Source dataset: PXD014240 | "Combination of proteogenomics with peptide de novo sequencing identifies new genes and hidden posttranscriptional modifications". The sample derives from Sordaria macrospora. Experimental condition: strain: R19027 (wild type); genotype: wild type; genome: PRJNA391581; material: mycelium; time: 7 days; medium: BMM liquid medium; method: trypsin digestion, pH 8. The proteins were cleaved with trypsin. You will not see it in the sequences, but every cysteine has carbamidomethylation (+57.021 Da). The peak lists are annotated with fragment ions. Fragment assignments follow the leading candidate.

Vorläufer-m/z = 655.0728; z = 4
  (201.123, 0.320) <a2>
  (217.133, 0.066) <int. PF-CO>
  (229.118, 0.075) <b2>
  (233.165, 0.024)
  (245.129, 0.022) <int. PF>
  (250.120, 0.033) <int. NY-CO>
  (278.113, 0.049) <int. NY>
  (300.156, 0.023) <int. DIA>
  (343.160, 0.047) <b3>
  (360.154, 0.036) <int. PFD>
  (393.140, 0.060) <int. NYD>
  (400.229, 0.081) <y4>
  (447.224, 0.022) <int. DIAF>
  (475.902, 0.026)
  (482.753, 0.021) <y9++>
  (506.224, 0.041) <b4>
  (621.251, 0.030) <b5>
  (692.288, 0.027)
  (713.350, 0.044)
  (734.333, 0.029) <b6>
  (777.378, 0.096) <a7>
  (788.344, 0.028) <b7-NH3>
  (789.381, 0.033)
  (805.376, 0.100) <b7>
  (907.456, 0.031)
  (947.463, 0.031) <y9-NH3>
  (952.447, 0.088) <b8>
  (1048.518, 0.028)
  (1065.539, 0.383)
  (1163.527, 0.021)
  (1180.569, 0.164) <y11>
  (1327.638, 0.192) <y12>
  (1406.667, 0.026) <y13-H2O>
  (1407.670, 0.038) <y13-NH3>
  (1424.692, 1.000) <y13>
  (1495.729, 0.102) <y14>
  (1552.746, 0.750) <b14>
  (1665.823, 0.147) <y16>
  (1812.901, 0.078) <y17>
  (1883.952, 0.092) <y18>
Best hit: DINYDIAFIGAPFDTGTSYRPGAR - 0.99
Modified residues: none | Chemical formula: C118H173N31O37 | Calculated monoisotopic mass: 2616.2609 Da | Precursor mass error: +0.5 ppm | Matched intensity: 86% | Bonds covered: 14 of 23 | Order not fixed by the main ion series: D1-I2, I9-G10, G16-R20, P21-R24